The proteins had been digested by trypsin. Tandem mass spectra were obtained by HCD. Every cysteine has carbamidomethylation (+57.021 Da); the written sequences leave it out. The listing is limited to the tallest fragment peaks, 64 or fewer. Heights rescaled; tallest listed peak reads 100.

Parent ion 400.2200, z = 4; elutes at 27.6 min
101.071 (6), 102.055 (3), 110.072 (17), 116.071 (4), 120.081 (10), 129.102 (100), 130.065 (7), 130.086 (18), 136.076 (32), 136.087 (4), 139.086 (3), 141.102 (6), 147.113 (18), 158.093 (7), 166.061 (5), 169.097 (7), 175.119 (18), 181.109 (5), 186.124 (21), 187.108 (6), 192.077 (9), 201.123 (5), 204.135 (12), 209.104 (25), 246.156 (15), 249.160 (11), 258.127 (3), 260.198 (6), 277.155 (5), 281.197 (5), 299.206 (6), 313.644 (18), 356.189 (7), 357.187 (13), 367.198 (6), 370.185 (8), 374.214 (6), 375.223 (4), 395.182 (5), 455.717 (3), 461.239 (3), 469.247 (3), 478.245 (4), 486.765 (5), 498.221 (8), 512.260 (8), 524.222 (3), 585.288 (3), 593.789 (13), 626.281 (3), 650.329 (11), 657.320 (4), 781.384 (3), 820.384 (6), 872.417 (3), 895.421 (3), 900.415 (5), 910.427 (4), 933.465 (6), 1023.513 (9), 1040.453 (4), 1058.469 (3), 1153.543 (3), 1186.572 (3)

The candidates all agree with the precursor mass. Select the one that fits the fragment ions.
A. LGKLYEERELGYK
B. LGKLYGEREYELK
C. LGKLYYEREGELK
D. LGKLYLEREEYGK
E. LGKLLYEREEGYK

D, which is LGKLYLEREEYGK.

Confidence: near certain, 99%
Interpreted peaks: 102.06 Imm-E | 129.10 y1-H2O | 130.09 y1-NH3 | 136.08 Imm-Y | 141.10 b3-H2O^2 | 147.11 y1 | 186.12 y2-H2O | 187.11 y2-NH3 | 204.14 y2 | 281.20 b3-H2O | 299.21 b3 | 367.20 y3 | 455.72 y7^2 | 512.26 y8^2 | 593.79 y9^2 | 650.33 y10^2 | 781.38 y6 | 910.43 y7 | 1023.51 y8 | 1186.57 y9